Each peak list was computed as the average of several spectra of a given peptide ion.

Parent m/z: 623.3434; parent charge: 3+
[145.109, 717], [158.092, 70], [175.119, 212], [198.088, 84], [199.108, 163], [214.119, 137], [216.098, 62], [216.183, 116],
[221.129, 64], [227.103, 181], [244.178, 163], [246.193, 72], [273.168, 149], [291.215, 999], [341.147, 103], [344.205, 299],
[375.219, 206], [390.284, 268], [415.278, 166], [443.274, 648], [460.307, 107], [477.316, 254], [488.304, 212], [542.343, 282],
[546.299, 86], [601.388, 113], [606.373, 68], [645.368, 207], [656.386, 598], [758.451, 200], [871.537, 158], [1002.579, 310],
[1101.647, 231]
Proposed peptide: (+144.10)-QAVVNPENTFFSVK(+144.10), probability 99%
Modifications: an iTRAQ 4-plex tag on the N-terminus and an iTRAQ 4-plex tag on K14
Calculated mass: 1867.0083 Da
Intensity explained: 67%
Backbone bonds with an ion: 8 of 13
Order taken from the database: P6-F11
Fragment annotation:
291.22: y_1 +K(+144.10)
390.28: y_2 +V
477.32: y_3 +S
273.17: b_1 +(+144.10)-Q
344.21: b_2 +A
443.27: b_3 +V
542.34: b_4 +V
656.39: b_5 +N
606.37: y_4-H2O
415.28: a_3
198.09: int. NT-H2O
199.11: int. PE-CO
214.12: int. VN
216.10: int. NT
227.10: int. PE
341.15: int. NPE
145.11: whole tag

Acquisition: The sample originates from Arabidopsis thaliana. MS2 fragmentation method: HCD.